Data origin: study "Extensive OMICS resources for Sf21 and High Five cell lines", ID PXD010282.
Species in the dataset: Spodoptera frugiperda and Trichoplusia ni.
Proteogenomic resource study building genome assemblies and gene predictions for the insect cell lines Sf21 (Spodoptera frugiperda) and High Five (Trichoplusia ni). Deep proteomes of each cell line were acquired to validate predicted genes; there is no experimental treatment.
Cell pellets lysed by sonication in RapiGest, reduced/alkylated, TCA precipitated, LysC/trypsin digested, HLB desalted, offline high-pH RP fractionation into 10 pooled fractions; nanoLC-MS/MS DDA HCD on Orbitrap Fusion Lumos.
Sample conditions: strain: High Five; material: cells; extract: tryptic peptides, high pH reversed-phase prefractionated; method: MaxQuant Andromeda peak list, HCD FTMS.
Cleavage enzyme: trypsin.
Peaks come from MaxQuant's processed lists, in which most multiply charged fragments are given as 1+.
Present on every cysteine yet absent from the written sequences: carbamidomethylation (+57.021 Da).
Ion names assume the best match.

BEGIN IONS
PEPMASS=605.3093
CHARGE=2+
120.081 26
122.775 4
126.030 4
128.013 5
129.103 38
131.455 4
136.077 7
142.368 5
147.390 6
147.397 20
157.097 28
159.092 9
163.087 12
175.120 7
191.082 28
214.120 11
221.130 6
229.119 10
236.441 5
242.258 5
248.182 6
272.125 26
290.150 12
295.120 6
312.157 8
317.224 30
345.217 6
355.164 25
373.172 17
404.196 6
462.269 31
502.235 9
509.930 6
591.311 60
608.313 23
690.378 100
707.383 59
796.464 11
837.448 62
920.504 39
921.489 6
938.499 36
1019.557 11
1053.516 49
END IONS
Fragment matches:
- 175.120: y1
- 462.269: y4
- 591.311: y5
- 690.378: y6
- 837.448: y7
- 938.499: y8
- 1053.516: y9
- 157.097: b1
- 272.125: b2
- 373.172: b3
- 355.164: b3-18
- 502.235: b4-18
- 129.103: a1
- 229.119: internal VE
- 120.081: imm(F)
Candidate sequences:
1. [+43.0058]-LDTFVESVTR 0.85
PTMs: carbamylation on the N-terminus; Monoisotopic mass: 1208.6037 Da; Precursor mass error: +0.3 ppm; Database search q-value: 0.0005; Protein: V-type proton ATPase subunit C (LOC113503154, A0A7E5WKY2); Organism: Trichoplusia ni; Order taken from the database: S7-T9